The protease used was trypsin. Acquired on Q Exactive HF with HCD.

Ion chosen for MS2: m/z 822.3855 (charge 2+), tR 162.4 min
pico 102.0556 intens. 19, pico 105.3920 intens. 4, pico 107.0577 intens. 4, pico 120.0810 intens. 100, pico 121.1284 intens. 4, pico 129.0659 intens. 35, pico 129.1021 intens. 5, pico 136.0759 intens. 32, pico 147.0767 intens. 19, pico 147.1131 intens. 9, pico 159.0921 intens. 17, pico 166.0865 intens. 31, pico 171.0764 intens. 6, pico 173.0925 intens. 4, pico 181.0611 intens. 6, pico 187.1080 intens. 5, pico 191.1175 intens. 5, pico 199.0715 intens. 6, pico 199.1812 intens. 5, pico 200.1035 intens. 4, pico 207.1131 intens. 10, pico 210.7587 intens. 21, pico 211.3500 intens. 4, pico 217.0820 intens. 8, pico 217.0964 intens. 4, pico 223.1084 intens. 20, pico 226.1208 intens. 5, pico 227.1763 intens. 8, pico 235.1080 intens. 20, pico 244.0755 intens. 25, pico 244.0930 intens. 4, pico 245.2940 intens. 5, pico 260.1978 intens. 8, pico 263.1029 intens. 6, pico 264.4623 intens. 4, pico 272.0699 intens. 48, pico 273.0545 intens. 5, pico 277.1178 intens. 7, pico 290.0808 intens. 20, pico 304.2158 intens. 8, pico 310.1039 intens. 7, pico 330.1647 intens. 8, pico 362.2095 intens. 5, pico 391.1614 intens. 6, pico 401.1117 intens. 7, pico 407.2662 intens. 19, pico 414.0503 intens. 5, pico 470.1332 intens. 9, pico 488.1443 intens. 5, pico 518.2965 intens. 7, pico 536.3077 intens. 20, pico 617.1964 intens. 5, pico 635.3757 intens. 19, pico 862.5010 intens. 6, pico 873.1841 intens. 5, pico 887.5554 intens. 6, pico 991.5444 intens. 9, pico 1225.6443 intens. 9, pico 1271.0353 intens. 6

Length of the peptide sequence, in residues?
Length: 13 residues.

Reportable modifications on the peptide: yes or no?
Yes, list carbamidomethylation on C2.

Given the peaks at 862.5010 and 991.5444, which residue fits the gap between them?
Gap 129.0434: glutamate (E), residue mass 129.0426.

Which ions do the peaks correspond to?
y1 147.11, y2 260.20, y3 407.27, y4 536.31, y5 635.38, y7 862.50, y8 991.54, y10 1225.64, b2 290.08, y1-H2O 129.10, y4-H2O 518.30, b2-H2O 272.07, b3-H2O 401.11, b4-H2O 488.14, a1 102.06, int(ES-H2O) 199.07, int(SF-CO) 207.11, int(ES) 217.08, int(SF-H2O) 217.10, int(SF) 235.11, int(EN) 244.09, int(FE) 277.12, int(FEN) 391.16, Imm-F 120.08

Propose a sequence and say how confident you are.
EC(cam)ESFENIVEFLK
Reliability: confident, 99%